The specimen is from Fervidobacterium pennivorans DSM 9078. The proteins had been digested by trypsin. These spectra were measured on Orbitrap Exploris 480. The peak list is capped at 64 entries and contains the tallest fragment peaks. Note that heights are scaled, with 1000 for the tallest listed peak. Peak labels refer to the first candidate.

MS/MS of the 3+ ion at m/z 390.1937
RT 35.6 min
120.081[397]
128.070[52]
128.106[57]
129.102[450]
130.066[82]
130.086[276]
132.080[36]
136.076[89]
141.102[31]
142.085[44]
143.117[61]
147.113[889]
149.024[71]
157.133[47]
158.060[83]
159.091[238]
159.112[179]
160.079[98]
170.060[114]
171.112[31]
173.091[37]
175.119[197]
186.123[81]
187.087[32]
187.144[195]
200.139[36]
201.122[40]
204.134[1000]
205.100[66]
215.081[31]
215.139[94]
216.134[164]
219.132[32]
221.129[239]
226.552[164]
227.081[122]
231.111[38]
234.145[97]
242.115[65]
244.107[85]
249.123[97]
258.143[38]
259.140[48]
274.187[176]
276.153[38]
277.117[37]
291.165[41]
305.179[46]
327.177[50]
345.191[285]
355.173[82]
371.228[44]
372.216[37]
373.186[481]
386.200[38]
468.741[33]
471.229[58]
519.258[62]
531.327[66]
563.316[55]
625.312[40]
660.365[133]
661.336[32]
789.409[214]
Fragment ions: y1 147.113 | y1-H2O 129.102 | imm F 120.081 | y1-NH3 130.086 | y6 789.409 | y5 660.365 | a2 205.100 | y4 531.327 | y6-H2O^2+ 386.200 | y7^2+ 468.741 | b2-H2O 215.081
Match: MTFEEIRDK
Est. probability: 0.98
Calculated mass: 1167.5594 Da; Error: -0.1 ppm; Matched intensity: 31%; Cleavages seen: 5 of 8; Source protein: Tm0771-like C-terminal domain-containing protein (Ferpe_0211, H9UA19); Residues: 1-9; Protein's organism: Fervidobacterium pennivorans; Measured neutral mass: 1167.559 Da; Order taken from the database: M1-T2, I6-D8